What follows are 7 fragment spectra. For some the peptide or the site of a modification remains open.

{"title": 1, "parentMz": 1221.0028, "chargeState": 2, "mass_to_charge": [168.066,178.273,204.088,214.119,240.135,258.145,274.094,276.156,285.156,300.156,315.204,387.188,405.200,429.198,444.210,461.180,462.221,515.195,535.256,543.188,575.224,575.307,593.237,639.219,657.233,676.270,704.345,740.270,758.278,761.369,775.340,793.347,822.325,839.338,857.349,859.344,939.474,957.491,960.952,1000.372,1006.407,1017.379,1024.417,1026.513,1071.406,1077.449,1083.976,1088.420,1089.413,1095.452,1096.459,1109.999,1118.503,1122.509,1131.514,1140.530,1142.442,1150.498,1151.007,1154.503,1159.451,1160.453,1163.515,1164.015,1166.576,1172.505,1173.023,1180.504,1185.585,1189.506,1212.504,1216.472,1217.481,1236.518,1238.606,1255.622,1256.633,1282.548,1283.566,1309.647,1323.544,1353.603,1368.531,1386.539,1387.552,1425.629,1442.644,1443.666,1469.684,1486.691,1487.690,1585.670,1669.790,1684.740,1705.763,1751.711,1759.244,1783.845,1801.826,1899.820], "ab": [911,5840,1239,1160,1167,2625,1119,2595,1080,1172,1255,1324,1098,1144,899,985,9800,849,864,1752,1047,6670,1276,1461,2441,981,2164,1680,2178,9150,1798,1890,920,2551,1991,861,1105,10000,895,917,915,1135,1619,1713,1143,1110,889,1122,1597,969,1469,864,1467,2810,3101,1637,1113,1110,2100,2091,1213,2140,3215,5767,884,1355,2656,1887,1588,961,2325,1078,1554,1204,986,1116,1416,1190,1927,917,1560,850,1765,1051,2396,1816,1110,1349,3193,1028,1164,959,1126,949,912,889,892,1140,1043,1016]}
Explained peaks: 258.145: y2-H2O | 276.156: y2 | 300.156: internal GEI | 387.188: y3-H2O | 405.200: y3 | 429.198: internal EIGE | 444.210: y4-H2O | 462.221: y4 | 515.195: a4 | 543.188: b4 | 575.307: y5 | 593.237: b5-CH4SO | 639.219: b5-H2O | 657.233: b5 | 704.345: y6 | 740.270: b6-H2O | 758.278: b6 | 761.369: y7 | 793.347: b7-CH4SO | 839.338: b7-H2O | 857.349: b7 | 939.474: y9-H2O | 957.491: y9 | 1017.379: b8 | 1024.417: b9-CH4SO | 1026.513: y10-H3PO4 | 1088.420: b9 | 1095.452: b10-CH4SO | 1142.442: b10-NH3 | 1159.451: b10 | 1212.504: precursor-NH3²⁺ | 1216.472: b11 | 1217.481: b11 13C | 1255.622: y13-H3PO4 | 1256.633: y13-H3PO4 13C | 1282.548: y12 | 1353.603: y13 | 1386.539: b13-H3PO4 | 1486.691: y15-H3PO4 | 1487.690: y15-H3PO4 13C
Likeliest peptide: EM[Oxidation]EHNTVC[Carbamidomethyl]AAGTS[Phospho]PVGEIGEEK
Assignment confidence: 95%
Alternative assignments: none
Mods: oxidation on M2, carbamidomethylation on C8 and phosphorylation on S13; Formula: C95H154N27O42PS2; Mass error: -0.5 ppm

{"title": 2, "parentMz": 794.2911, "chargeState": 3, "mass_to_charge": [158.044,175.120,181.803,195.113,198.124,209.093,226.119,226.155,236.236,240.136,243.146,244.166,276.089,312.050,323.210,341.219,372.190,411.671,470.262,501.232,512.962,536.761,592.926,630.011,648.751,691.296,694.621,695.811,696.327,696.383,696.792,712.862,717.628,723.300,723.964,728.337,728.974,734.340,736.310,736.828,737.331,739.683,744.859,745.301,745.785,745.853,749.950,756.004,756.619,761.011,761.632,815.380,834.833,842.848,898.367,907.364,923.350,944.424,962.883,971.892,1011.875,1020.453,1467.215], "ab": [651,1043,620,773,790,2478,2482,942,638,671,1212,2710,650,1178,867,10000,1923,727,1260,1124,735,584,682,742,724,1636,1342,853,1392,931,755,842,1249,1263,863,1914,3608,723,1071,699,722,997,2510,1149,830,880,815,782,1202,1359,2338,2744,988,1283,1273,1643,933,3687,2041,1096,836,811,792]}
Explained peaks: 226.119: b2-NH3 | 226.155: y2-H2O | 243.146: b2 | 244.166: y2 | 323.210: y3-H2O | 341.219: y3 | 372.190: b3 | 470.262: y4 | 501.232: b4 | 536.761: y9²⁺ | 761.632: precursor-H3PO4³⁺ | 815.380: y7 | 944.424: y8
Likeliest peptide: NKEES[Phospho]S[Phospho]DDEDKESEEEPPK
Assignment confidence: 99%
Alternative assignments: none
Mods: phosphorylation on S5 and phosphorylation on S6; Formula: C88H139N23O50P2; Mass error: -0.1 ppm

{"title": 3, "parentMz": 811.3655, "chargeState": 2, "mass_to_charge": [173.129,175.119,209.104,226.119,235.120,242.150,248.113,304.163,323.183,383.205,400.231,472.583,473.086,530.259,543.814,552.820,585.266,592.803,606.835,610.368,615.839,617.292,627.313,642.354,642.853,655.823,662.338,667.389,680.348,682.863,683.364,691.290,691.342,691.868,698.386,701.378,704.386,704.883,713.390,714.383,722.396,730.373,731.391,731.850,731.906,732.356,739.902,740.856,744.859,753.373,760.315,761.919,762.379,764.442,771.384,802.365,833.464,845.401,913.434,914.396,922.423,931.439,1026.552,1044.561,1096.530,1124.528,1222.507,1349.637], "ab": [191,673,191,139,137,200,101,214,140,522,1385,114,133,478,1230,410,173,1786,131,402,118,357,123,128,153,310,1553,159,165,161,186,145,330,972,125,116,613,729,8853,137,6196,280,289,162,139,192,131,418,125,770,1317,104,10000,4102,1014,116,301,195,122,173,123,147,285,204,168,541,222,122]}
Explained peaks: 175.119: y1 | 226.119: internal PGA | 383.205: y4-NH3 | 400.231: y4 | 543.814: y11-H3PO4²⁺ | 592.803: y11²⁺ | 610.368: y6 | 627.313: y12-H3PO4²⁺ | 655.823: y13-H3PO4²⁺ | 667.389: y7 | 691.290: b7 | 691.342: y14-H3PO4²⁺ | 760.315: b8-H3PO4 | 762.379: precursor-H3PO4²⁺ | 764.442: y8 | 802.365: precursor-H2O²⁺ | 833.464: y9-H3PO4 | 913.434: y9-H2O | 914.396: b10-H3PO4 | 931.439: y9 | 1124.528: b12-H3PO4 | 1222.507: b12 | 1349.637: b15-H3PO4
Likeliest peptide: AAAGS[Phospho]PRS[Phospho]PGPLPGAR
Assignment confidence: 99%
Alternative assignments: none
Mods: phosphorylation on S5 and phosphorylation on S8; Formula: C62H106N22O25P2; Mass error: -0.6 ppm

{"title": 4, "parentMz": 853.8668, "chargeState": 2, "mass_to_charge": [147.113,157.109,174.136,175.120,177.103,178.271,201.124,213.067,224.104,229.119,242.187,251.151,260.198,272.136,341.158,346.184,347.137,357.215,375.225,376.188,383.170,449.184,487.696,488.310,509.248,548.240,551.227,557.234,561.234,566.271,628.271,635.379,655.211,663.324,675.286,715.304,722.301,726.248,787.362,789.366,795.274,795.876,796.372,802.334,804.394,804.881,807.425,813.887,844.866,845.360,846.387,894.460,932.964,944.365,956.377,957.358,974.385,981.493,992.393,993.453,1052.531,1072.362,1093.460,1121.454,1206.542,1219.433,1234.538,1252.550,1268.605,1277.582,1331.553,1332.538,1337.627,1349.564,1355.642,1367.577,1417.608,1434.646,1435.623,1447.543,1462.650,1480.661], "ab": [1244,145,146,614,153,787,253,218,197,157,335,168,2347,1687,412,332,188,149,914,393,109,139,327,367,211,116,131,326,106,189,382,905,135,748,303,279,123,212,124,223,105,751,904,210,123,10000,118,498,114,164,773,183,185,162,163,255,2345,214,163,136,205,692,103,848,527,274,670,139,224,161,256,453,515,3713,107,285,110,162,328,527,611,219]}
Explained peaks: no ion series assigned
Likeliest peptide: none found

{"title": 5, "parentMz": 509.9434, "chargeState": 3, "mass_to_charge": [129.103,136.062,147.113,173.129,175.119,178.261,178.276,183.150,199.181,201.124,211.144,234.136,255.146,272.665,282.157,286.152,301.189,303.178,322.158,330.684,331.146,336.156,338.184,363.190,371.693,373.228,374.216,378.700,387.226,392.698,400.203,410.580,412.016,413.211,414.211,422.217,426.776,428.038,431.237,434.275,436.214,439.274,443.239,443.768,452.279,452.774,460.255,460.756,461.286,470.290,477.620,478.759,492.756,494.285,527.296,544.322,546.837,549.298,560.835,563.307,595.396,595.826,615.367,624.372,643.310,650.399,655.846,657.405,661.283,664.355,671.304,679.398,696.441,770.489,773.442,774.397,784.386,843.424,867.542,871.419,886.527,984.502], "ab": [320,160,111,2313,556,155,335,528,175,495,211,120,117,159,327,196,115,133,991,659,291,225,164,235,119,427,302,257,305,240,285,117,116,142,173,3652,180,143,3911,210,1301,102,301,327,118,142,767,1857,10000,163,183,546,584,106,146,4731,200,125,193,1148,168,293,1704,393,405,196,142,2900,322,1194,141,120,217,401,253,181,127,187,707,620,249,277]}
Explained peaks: 173.129: a2 | 175.119: y1 | 183.150: internal PL-CO | 201.124: b2 | 211.144: internal PL | 272.665: y5²⁺ | 282.157: b5-H3PO4²⁺ | 286.152: y2-NH3 | 303.178: y2 | 330.684: b6-H3PO4²⁺ | 331.146: b5²⁺ | 338.184: b3 | 374.216: y3 | 387.226: b7-H3PO4²⁺ | 414.211: y4-NH3 | 431.237: y4 | 434.275: y8²⁺ | 436.214: b7²⁺ | 443.239: y11³⁺ | 443.768: b8-H3PO4²⁺ | 492.756: b8²⁺ | 494.285: b4 | 527.296: y5-NH3 | 544.322: y5 | 546.837: y10-H3PO4²⁺ | 549.298: b9²⁺ | 563.307: b5-H3PO4 | 595.826: y10²⁺ | 615.367: y11-H3PO4²⁺ | 655.846: y11-NH3²⁺ | 657.405: y6 | 661.283: b5 | 664.355: y11²⁺ | 770.489: y7 | 773.442: b7-H3PO4 | 843.424: a7 | 867.542: y8 | 871.419: b7 | 886.527: b8-H3PO4 | 984.502: b8
Likeliest peptide: TVHRS[Phospho]PLLLGAQR
Assignment confidence: 99%
Alternative assignments: none
Mods: phosphorylation on S5; Formula: C63H111N22O20P; Mass error: +0.1 ppm

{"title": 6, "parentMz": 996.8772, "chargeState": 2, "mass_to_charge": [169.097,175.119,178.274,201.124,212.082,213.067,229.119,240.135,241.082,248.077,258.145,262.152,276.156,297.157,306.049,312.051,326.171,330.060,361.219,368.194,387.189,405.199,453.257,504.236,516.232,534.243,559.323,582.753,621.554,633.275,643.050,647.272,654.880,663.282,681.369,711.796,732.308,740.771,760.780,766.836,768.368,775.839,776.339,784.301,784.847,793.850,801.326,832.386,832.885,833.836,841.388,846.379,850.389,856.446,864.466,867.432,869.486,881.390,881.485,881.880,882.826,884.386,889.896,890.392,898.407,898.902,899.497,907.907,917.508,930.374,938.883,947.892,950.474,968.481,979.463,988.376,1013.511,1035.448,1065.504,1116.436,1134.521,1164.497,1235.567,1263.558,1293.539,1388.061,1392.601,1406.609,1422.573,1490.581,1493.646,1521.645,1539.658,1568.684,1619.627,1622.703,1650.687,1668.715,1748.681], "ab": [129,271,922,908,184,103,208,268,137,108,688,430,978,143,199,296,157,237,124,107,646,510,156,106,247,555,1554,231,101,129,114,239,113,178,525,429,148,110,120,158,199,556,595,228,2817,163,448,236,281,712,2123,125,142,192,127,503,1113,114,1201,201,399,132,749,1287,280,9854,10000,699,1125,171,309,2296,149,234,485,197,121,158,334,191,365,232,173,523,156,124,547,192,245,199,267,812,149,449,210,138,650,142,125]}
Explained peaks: 201.124: a2 | 229.119: b2 | 258.145: y2-H2O | 276.156: y2 | 297.157: internal PAQ | 326.171: b3 | 387.189: y3-H2O | 405.199: y3 | 453.257: internal PAQR | 516.232: y4-H2O | 534.243: y4 | 663.282: y5 | 681.369: b6 | 732.308: y6-H3PO4 | 833.836: y14-H3PO4²⁺ | 867.432: b8 | 882.826: y14²⁺ | 947.892: precursor-H3PO4²⁺ | 988.376: precursor-NH3²⁺ | 1065.504: b10-H3PO4 | 1490.581: b13-H3PO4 | 1619.627: b14-H3PO4 | 1748.681: b15-H3PO4
Likeliest peptide: DLPAQRGEES[Phospho]S[Phospho]EEEEK
Assignment confidence: 99%
Alternative assignments: none
Mods: phosphorylation on S10 and phosphorylation on S11; Formula: C73H119N21O40P2; Mass error: +0.0 ppm

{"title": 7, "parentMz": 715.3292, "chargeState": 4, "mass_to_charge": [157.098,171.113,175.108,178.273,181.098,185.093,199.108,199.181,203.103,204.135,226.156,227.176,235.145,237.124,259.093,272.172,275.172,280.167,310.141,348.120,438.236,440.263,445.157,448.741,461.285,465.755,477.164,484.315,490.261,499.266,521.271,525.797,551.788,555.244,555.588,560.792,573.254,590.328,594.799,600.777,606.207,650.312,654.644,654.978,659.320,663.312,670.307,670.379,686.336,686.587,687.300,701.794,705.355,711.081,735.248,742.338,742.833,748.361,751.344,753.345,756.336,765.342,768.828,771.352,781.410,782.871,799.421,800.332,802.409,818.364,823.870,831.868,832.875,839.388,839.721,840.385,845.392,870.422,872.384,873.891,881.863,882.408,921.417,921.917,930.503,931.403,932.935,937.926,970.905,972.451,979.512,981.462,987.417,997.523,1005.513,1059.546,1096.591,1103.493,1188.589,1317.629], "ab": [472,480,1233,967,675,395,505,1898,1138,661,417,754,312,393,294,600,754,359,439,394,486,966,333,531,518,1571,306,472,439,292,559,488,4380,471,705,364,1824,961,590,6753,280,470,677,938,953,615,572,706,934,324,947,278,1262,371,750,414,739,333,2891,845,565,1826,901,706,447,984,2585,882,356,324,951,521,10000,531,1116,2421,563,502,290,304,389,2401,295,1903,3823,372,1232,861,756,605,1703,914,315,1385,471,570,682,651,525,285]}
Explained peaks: 171.113: internal PT-CO | 181.098: internal PT-H2O | 199.108: internal PT | 199.181: a2 | 226.156: internal PK | 227.176: b2 | 259.093: internal EE | 445.157: internal EGEE | 448.741: b8²⁺ | 461.285: y4 | 465.755: y8²⁺ | 484.315: b4 | 490.261: b9-H2O²⁺ | 499.266: b9²⁺ | 521.271: y9-H2O²⁺ | 590.328: y5 | 594.799: y10²⁺ | 650.312: y11-H2O²⁺ | 659.320: y11²⁺ | 670.379: b6 | 687.300: y17³⁺ | 705.355: y6 | 711.081: precursor-NH3⁴⁺ | 751.344: y13-H3PO4²⁺ | 781.410: b7-H2O | 799.421: b7 | 800.332: y13²⁺ | 832.875: y14-H3PO4²⁺ | 881.863: y14²⁺ | 882.408: y15-H3PO4²⁺ | 930.503: y8 | 931.403: y15²⁺ | 932.935: y16-H3PO4²⁺ | 979.512: b9-H2O | 981.462: y17-H3PO4²⁺ | 997.523: b9 | 1059.546: y9 | 1096.591: b10 | 1188.589: y10 | 1317.629: y11
Likeliest peptide: LLKEGEEPTVYS[Phospho]DEEEPKDESARK
Assignment confidence: 99%
Alternative assignments: none
Mods: phosphorylation on S12; Formula: C118H189N30O50P; Mass error: -1.0 ppm

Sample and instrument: Organisms in this study: Saccharomyces cerevisiae and Homo sapiens. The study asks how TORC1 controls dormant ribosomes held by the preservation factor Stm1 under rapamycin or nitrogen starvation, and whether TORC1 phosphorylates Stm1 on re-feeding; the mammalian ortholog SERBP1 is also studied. The instrument in this experiment was Orbitrap Fusion Lumos.